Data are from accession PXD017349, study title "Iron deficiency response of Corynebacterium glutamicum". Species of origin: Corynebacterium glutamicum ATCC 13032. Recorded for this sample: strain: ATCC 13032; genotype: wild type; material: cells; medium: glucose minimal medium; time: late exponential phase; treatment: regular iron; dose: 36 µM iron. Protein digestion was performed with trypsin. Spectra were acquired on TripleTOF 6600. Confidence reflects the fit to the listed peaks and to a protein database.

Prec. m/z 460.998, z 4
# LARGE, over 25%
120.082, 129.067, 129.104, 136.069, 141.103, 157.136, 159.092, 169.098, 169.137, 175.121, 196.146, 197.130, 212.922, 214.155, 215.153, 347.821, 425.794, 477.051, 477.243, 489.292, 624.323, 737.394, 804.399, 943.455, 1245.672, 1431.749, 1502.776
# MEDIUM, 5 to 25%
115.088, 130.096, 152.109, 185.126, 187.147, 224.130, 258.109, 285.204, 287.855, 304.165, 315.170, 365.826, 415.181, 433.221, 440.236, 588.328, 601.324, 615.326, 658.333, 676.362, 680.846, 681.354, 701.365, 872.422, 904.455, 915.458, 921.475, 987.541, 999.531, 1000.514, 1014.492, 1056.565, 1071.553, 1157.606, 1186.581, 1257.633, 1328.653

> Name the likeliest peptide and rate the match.
QIPAADATLREGEWKR, probability 99%

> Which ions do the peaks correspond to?
m/z 175.12: y1
m/z 152.11: y2^2
m/z 489.29: y3
m/z 804.40: y6
m/z 1245.67: y10
m/z 680.85: y11^2
m/z 1431.75: y12
m/z 1502.78: y13
m/z 285.20: y2-H2O
m/z 658.33: y5-NH3
m/z 1056.57: y8-NH3
m/z 1157.61: y9-NH3
m/z 214.16: a2
m/z 258.11: int. AAD
m/z 159.09: immonium W